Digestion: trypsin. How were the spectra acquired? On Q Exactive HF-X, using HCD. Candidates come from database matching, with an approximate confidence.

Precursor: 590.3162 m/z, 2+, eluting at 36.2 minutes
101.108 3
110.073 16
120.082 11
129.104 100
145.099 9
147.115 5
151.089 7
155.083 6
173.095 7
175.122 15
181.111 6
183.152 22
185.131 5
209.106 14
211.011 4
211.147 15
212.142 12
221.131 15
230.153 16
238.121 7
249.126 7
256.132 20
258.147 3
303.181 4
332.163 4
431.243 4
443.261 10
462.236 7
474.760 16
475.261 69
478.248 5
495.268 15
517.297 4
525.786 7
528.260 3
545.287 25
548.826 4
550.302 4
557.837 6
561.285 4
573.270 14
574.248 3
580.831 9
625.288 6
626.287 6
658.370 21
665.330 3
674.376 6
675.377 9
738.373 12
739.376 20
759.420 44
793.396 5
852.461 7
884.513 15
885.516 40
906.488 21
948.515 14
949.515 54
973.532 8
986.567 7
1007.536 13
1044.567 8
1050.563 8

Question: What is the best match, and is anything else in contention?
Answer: {"ATTFTINQQR": "99%"}

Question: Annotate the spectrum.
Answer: y(1) 175.122, y(2) 303.181, y(3) 431.243, y(4) 545.287, y(5) 658.370, y(6) 759.420, y(7) 906.488, y(8) 1007.536, b(2) 173.095, y(4)-NH3 528.260, y(8)-H2O^2 495.268, b(2)-H2O 155.083, b(3)-H2O 256.132, a(2) 145.099, immonium F 120.082
Probable second peptide in the scan: KTPIIM(ox)MTAR, charge 2, m/z 589.33; its peaks: b(2) 230.153, y(4) 478.248, y(5) 625.288, y(6) 738.373, y(8) 948.515